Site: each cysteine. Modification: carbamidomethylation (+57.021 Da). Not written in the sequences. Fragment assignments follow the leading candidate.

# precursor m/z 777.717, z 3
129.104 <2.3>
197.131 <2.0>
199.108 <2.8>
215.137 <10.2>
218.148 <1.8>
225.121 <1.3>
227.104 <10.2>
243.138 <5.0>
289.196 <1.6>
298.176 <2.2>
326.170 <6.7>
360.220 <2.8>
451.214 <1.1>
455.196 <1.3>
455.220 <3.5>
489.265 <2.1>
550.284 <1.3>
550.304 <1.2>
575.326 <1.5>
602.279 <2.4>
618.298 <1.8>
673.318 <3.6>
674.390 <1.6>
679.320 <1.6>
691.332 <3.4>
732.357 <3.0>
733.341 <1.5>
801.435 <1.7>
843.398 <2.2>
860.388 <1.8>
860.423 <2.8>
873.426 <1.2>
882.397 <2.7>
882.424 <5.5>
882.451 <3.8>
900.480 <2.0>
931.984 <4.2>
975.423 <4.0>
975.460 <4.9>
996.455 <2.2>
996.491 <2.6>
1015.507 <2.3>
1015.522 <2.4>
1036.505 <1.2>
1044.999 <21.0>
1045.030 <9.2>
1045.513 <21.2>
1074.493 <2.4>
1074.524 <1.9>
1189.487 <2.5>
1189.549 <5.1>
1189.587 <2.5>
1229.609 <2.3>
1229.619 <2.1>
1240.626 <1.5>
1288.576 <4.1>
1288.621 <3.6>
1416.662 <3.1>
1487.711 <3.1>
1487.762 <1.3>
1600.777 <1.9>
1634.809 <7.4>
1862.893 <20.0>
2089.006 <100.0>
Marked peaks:
- y2+ +AK, 218.148
- y4+ +AA, 360.220
- y5+ +E, 489.265
- y6+ +E, 618.298
- y7+ +N, 732.357
- y8+ +Q, 860.423
- y9+ +D, 975.423
- y10+ +V, 1074.493
- y11+ +D, 1189.549
- y12+ +V, 1288.621
- y14+ +AK, 1487.711
- y15+ +F, 1634.809
- y16++ +E, 882.424
- y17+ +V, 1862.893
- y18++ +E, 996.491
- y19+ +P, 2089.006
- y19++, 1044.999
- b2+ +EI, 243.138
- y8-NH3+, 843.398
- y16-H2O++, 873.426
- y19-NH3++, 1036.505
- b2-H2O+, 225.121
- b4-H2O+, 451.214
- b5-H2O+, 550.284
- b6-H2O+, 679.320
- b11-NH3+, 1240.626
- a2+, 215.137
- internal PE-CO, 199.108
- internal PE, 227.104
- internal PEV, 326.170
- internal PEVEF, 602.279
- internal PEVEFA, 673.318
Assignment: EIPEVEFAKVDVDQNEEAAAK, probability 99%
Mods: none | Elemental formula: C101H159N25O38 | Intensity explained: 70% | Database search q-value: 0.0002

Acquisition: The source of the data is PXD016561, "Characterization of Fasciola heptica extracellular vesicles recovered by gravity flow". Taxon: Fasciola hepatica. Extracellular vesicles from 5 h adult worm excretory-secretory culture, concentrated by gravity flow dialysis (1000 kDa) and 0.2 µm filtered; in-solution trypsin digestion, C18 stage tip, nanoLC-ESI-MS/MS on Orbitrap Fusion, Mascot/Scaffold search. Recorded for this sample: material: extracellular vesicles from excretory-secretory products; time: adult stage, 5 h culture; extract: gravity flow dialysis isolation. Peptides were produced with trypsin as the protease.